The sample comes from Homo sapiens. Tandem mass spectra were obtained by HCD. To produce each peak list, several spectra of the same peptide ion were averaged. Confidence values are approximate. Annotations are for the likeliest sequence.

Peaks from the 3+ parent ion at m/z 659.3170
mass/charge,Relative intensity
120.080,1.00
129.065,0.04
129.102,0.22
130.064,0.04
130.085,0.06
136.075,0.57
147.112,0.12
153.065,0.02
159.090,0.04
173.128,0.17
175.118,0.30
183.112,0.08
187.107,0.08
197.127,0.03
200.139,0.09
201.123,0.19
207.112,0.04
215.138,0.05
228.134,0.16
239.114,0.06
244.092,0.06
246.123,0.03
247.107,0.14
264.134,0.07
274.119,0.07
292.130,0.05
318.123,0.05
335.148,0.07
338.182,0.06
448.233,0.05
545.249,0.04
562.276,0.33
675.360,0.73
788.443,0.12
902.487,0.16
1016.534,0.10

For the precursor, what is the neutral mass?
A neutral mass of 1974.929 Da follows from (m/z − 1.00728) × 3.

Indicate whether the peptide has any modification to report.
Yes, it is modified: oxidation on M7 and carbamidomethylation on C15.

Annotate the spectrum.
- 120.080: imm(F)
- 675.360: y5
- 136.075: imm(Y)
- 562.276: y4
- 175.118: y1
- 902.487: y7
- 228.134: LN internal
- 788.443: y6
- 1016.534: y8
- 200.139: LN-CO internal
- 335.148: y2
- 264.134: a2
- 274.119: b2-H2O
- 338.182: y5++
- 318.123: y2-NH3
- 292.130: b2
- 448.233: y3
- 545.249: y4-NH3

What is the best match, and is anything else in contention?
QYFSSSM[Oxidation]LNNIINLC[Carbamidomethyl]R - 99%

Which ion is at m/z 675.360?
Assignment for m/z 675.360: y5, i.e. the last 5 residues (INLCR), charge 1+.

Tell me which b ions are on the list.
b2.